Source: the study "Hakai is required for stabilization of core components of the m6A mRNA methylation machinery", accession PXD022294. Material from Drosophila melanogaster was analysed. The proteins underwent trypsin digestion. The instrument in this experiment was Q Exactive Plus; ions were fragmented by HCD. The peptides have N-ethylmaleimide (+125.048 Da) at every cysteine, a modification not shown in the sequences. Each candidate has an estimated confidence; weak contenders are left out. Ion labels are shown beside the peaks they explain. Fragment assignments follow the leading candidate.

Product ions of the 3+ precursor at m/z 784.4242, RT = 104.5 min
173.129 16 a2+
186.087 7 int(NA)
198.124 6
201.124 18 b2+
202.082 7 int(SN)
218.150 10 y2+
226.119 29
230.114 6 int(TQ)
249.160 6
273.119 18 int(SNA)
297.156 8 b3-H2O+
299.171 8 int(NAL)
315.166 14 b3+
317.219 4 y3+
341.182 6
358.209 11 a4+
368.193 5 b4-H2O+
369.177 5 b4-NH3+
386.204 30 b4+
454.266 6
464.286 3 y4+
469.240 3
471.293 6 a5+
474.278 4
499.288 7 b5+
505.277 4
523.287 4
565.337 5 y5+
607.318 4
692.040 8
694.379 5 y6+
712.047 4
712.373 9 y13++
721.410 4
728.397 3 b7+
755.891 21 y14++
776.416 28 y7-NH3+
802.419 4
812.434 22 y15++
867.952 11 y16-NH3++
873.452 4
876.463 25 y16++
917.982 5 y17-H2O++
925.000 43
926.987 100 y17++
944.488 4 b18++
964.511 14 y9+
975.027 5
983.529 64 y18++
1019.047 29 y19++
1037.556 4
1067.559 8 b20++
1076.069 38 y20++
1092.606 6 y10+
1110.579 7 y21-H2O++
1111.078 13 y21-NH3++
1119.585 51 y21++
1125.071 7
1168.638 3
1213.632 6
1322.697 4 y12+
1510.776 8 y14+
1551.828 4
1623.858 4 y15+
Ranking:
1. ISNALTQLSTTEKGNVETFVAK (very strong)
Modified residues: none
Calculated monoisotopic mass: 2350.2380 Da
Explained intensity: 80%
Bond coverage: 17 of 21
Protein: Sorting nexin 6, isoform B (Snx6, M9NDI3)
Position in protein: 291-312
Residues whose order the peaks leave open: T11-E12, G14-V16, A21-K22